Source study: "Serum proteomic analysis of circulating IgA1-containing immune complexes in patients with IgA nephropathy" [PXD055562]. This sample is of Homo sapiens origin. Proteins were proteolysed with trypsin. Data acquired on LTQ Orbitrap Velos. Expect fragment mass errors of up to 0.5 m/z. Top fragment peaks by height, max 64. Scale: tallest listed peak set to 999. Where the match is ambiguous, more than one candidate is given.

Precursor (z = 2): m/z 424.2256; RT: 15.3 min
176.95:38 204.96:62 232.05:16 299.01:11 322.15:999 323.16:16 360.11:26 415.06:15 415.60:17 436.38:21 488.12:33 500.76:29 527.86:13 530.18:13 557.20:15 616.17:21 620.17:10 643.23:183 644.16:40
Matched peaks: no ion series assigned
Likeliest peptide: no peptide assigned